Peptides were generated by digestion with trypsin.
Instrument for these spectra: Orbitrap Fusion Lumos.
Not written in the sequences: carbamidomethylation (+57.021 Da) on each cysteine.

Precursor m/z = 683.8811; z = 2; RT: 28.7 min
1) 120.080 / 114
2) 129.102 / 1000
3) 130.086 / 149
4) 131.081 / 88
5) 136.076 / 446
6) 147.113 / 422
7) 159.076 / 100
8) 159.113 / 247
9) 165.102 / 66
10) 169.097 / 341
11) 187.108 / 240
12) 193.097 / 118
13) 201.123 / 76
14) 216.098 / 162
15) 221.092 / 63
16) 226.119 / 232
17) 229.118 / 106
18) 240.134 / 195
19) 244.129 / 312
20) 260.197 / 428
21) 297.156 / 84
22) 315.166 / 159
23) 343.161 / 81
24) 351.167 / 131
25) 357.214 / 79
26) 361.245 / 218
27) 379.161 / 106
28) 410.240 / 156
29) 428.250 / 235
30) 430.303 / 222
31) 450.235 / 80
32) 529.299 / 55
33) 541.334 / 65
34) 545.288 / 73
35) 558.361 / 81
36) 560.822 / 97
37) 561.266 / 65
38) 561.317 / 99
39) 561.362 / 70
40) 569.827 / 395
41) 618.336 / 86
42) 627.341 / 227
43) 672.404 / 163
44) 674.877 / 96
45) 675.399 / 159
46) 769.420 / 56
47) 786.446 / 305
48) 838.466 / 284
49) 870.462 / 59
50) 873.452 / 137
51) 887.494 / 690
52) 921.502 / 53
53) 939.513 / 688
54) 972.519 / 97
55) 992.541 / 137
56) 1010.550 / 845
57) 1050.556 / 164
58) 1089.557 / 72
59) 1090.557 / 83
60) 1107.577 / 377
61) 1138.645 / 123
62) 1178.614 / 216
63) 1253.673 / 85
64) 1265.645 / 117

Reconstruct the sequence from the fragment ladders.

The 2+ precursor at m/z 683.8811 corresponds to a neutral mass of 1365.748 Da.

y-ion series, C-terminus onward, starting at 19.018 (water plus a proton):
y1 147.113: +128.095 = K
y2 260.197: +113.084 = L/I
y3 361.245: +101.048 = T
y5 561.362: +200.117 = possibly L/I + S, or T + V (order not shown)
y6 675.399: +114.037 = N
y7 838.466: +163.067 = Y
y8 939.513: +101.047 = T
y9 1010.550: +71.037 = A
y10 1138.645: +128.095 = K
y11 1253.673: +115.028 = D
End of the y ladder to MH+: 113.08 = L/I

b series read N-terminus first; origin at a proton (1.007):
b2 229.118: +228.111 = possibly D + L/I, or E + V, or M + P (order not shown)
b3 357.214: +128.096 = K
b4 428.250: +71.036 = A
b5 529.299: +101.049 = T
b 1107.577: +578.278 = an unresolved gap
Spacing between the final b ion and MH+ minus water: 241.17 = possibly K + L/I (order not shown)

Result: LDKATYN[gap 200.117]TLK, incomplete where a mass is shown. I and L are not distinguished.

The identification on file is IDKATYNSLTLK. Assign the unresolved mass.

200.117 = SL (calculated 200.116)
The peptide's calculated mass is 1365.750 Da.

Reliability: 99%
Annotated peaks: 129.102 is y1-H2O, 1010.550 is y9, 939.513 is y8, 136.076 is Y immonium, 260.197 is y2, 147.113 is y1, 569.827 is y10++, 1107.577 is b10, 244.129 is int. DK, 838.466 is y7, 428.250 is b4, 627.341 is y11++, 361.245 is y3, 675.399 is y6, 410.240 is b4-H2O, 130.086 is y1-NH3, 992.541 is y9-H2O, 1138.645 is y10, 229.118 is b2, 379.161 is int. TYN, 561.317 is y10-NH3++, 560.822 is y10-H2O++, 674.877 is prec-H2O++, 618.336 is y11-H2O++, 1253.673 is y11, 1090.557 is b10-H2O M+1, 357.214 is b3, 201.123 is a2, 1089.557 is b10-H2O, 561.362 is y5, 529.299 is b5, 921.502 is y8-H2O
Probably co-isolated: VSAGYTNNQGILK/2 at m/z 682.86, with 187.108 is b2, 315.166 is b4, 430.303 is y4, 558.361 is y5, 672.404 is y6, 786.446 is y7, 887.494 is y8, 1050.556 is y9, 1178.614 is y11, 1265.645 is y12